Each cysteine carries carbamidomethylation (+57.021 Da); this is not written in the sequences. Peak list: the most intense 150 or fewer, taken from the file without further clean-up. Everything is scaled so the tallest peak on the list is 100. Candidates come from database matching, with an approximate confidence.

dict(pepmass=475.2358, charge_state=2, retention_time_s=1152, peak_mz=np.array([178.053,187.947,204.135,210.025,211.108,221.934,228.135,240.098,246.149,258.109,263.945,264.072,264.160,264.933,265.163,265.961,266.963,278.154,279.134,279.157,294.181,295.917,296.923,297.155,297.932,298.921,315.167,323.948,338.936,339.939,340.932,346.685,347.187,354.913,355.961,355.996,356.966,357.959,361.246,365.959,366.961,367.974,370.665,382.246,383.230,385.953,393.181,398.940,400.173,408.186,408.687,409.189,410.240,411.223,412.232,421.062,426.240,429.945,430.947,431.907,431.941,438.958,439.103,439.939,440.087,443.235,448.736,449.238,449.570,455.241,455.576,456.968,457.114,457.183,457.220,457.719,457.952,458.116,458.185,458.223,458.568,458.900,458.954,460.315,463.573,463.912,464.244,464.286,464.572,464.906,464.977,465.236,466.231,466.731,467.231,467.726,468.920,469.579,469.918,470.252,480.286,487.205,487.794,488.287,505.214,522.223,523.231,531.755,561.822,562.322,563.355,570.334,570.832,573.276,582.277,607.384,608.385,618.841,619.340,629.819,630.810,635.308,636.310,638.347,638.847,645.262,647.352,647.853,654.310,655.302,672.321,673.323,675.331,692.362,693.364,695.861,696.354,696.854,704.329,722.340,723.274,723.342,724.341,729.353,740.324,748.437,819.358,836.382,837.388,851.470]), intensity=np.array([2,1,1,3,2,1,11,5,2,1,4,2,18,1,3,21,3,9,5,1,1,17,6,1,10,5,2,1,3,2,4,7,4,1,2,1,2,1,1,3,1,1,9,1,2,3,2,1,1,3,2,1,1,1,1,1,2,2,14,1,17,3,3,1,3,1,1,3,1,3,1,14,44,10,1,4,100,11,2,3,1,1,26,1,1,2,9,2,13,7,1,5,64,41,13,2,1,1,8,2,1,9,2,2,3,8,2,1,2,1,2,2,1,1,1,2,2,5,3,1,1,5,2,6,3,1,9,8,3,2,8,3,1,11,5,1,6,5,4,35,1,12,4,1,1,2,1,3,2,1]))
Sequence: LNSIEDMK (very high, 99%)
Elemental formula: C39H68N10O15S; Calculated monoisotopic mass: 948.4586 Da; Order taken from the database: M7-K8
Labelled peaks:
- b2-17, 211.108
- b2, 228.135
- y2, 278.154
- y2 iso1, 279.157
- b3-18, 297.155
- b3, 315.167
- y3, 393.181
- b4-18, 410.240
- b4-17, 411.223
- prec-18^2, 466.231
- prec-18^2 iso1, 466.731
- prec-18^2 iso2, 467.231
- y4, 522.223
- y4 iso1, 523.231
- y5, 635.308
- y5 iso1, 636.310
- b6-18, 654.310
- b6, 672.321
- b6 iso1, 673.323
- y6-18, 704.329
- y6, 722.340
- y6 iso1, 723.342
- y6 iso2, 724.341
- y7-17, 819.358
- y7, 836.382
- y7 iso1, 837.388

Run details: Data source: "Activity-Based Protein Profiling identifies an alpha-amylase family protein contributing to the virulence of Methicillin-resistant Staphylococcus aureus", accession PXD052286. The material is from Staphylococcus aureus. Conditions of this sample: strain: USA300 JE2; material: cells; medium: tryptic soy agar with 100 mM MgCl2; time: 24 h growth; extract: streptavidin enrichment of probe-labelled proteins. Enzymatic digestion was performed using trypsin. How were the spectra acquired? On LTQ Orbitrap, using CID.